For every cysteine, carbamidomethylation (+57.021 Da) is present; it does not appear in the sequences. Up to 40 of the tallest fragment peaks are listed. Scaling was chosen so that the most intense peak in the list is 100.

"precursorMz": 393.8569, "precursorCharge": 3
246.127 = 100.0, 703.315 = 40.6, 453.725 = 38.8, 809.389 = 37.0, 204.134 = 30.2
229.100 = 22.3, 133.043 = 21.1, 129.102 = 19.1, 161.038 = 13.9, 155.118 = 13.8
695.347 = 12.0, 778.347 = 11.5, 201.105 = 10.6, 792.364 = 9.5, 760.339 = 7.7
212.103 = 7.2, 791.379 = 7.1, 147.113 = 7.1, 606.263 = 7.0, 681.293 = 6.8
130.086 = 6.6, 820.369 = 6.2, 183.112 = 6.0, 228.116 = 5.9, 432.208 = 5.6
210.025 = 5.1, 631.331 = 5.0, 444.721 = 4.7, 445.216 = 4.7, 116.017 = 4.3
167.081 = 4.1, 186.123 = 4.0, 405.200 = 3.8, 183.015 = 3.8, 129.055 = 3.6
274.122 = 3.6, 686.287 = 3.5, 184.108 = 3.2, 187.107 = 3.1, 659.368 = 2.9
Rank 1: CLPNYRGDGK
Posterior probability: 99%
Mods: only the fixed ones
Elemental formula: C49H78N16O16S
Mass error: -1.2 ppm
Cleavages seen: 5 of 9
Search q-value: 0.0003
Protein: Stabilin-2 (STAB2, Q8WWQ8)
Protein positions: 224-233
Stretches of unproven order: C1-L2, Y5-D8
Peaks accounted for: y1-H2O at 129.102; y1-NH3 at 130.086; a1 at 133.043; y1 at 147.113; int PN-CO at 184.108; y2-H2O at 186.123; y2-NH3 at 187.107; y2 at 204.134; int PN at 212.103; a2 at 246.127; b2 at 274.122; y7^2 at 405.200; y8-H2O^2 at 444.721; y8-NH3^2 at 445.216; y8^2 at 453.725; y6 at 695.347; int PNYRGD at 703.315; y7-H2O at 791.379; y7-NH3 at 792.364; y7 at 809.389

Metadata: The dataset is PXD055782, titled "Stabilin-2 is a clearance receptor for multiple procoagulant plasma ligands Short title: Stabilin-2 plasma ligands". The sample material stems from Homo sapiens. Sample conditions: material: cultured cells incubated with human plasma; treatment: human plasma and biotin (TurboID proximity labeling); extract: streptavidin pull-down of biotinylated proteins. Protease used: trypsin. Peptides were fragmented with HCD and the spectra were recorded on Q Exactive.